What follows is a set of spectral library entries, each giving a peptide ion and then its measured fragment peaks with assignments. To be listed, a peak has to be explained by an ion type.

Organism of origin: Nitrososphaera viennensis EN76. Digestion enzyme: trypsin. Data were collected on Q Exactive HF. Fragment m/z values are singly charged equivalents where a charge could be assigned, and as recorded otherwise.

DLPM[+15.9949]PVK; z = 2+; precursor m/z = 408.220
70.0656	18	P immonium
72.0813	9	V immonium
84.0812	7	K-NH3 immonium
86.0968	36	L/I immonium
88.0396	3	a1
129.1022	13	y1-H2O
130.0864	4	y1-NH3
147.1125	12	y1
169.1338	2	int(PV-CO)
197.1284	4	int(PV)
201.1232	100	a2
229.1179	8	b2
245.0950	16	int(PM[+15.9949])
246.1814	2	y2
325.2226	1	y3-H2O
343.2333	36	y3
350.7069	4	y6^2
426.2706	1	y4-CH4SO
441.2164	8	int(PM[+15.9949]PV)
490.2709	5	y4
523.3229	15	y5-CH4SO
587.3214	69	y5
Est. probability: 99%

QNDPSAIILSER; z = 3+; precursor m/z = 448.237
175.1188	25	y1
304.1614	5	y2
358.1353	11	b3
391.1931	53	y3
504.2773	100	y4
524.2085	7	b5-H2O
595.2460	16	b6-H2O
613.2574	36	b6
617.3604	86	y5
709.3165	7	b7-NH3
726.3391	26	b7
730.4461	9	y6
Est. probability: 99%

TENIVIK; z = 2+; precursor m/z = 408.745
72.0812	8	V immonium
74.0605	32	a1
84.0448	12	E-H2O immonium
84.0812	17	K-NH3 immonium
86.0968	22	L/I immonium
87.0555	2	N immonium
101.1076	3	K immonium
102.0552	5	E immonium
129.1022	46	y1-H2O
130.0862	30	y1-NH3
147.1126	100	y1
185.1647	2	int(IV-CO)
200.1393	6	int(NI-CO)
203.1024	41	a2
213.0867	3	b2-H2O
213.1599	2	int(IV)
228.1340	14	int(NI)
231.0974	15	b2
242.1861	2	y2-H2O
244.0922	2	int(EN)
260.1965	18	y2
327.2020	16	int(NIV)
339.1659	2	int(ENI-H2O)
345.1401	6	b3
357.1765	5	int(ENI)
359.2646	12	y3
430.2282	2	a4
456.2432	3	int(ENIV)
458.2241	3	b4
472.3490	5	y4
569.3661	3	y5-NH3
586.3911	25	y5
697.4197	3	y6-H2O
715.4327	9	y6
Est. probability: 99%

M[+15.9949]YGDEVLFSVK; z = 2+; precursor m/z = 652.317
102.0553	10	E immonium
120.0811	15	F immonium
129.1023	57	y1-H2O
130.0864	15	y1-NH3
136.0758	25	Y immonium
147.1127	36	y1
283.1108	100	a2
311.1058	17	b2
333.2122	22	y3
368.1270	9	b3
401.1664	18	int(GDEV)
480.2818	35	y4
593.3654	22	y5
692.4357	13	y6
821.4756	13	y7
936.4987	12	y8
993.5255	84	y9
1156.5836	15	y10
Est. probability: 99%

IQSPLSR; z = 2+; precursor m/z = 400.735
70.0656	9	P immonium
84.0447	2	Q-NH3 immonium
86.0968	100	L/I immonium
112.0872	2	R-NH3 immonium
173.1286	2	int(LS-CO)
175.1188	9	y1
185.0920	2	int(SP)
198.0876	2	int(QS-H2O)
201.1231	1	int(LS)
214.1548	2	a2
216.0979	6	int(QS)
225.1232	8	b2-NH3
236.6473	6	y4^2
242.1497	17	b2
262.1510	2	y2
329.1819	2	b3
472.2872	20	y4
541.3077	4	y5-H2O
542.2927	2	y5-NH3
559.3188	67	y5
669.3671	10	y6-H2O
670.3512	11	y6-NH3
687.3776	15	y6
Est. probability: 99%